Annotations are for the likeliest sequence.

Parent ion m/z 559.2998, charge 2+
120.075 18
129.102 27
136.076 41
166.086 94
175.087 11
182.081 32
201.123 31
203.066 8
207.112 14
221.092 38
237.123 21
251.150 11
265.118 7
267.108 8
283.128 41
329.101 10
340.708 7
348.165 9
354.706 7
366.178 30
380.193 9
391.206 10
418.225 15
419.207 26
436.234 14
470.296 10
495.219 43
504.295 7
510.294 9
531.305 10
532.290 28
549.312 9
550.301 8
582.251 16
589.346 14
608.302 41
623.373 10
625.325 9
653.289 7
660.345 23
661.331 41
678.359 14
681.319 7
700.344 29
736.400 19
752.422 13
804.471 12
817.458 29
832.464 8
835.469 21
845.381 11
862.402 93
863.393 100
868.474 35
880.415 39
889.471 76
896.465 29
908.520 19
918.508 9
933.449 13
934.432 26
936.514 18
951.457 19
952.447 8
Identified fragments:
ion	m/z
immonium Y	136.076
y1	182.081
a2	201.123
y2-18	265.118
y2	283.128
b3-18	348.165
b3	366.178
internal-LHE	380.193
y7-18^2	436.234
internal-ELKV	470.296
b4	495.219
y4	510.294
b5	608.302
y5	623.373
b6	736.400
y6	752.422
b7-18	817.458
b7	835.469
y7	889.471
a8	908.520
b8-18	918.508
b8	936.514
Likeliest peptide: DLHELKVTY, 99%
Mods: none
Theoretical neutral mass: 1116.5815 Da
Share of listed intensity explained: 36%
Bonds covered: 7 of 8
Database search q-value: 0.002
From protein: SLIT and NTRK-like protein 5 (SLITRK5, O94991)
Position in protein: 778-786
Organism: Homo sapiens
Observed mass: 1116.585 Da

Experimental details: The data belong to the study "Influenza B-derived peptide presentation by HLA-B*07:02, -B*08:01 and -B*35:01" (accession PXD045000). Sample source (organism): Homo sapiens. Recorded for this sample: strain: C1R.B*35:01; material: B-lymphoblastoid cells; genotype: transfected with HLA-B*35:01; treatment: uninfected; extract: HLA class I peptides immunopurified with W6/32 antibody; fraction: pool 7. No digest: the peptides were measured without adding a protease. Instrument: Q Exactive.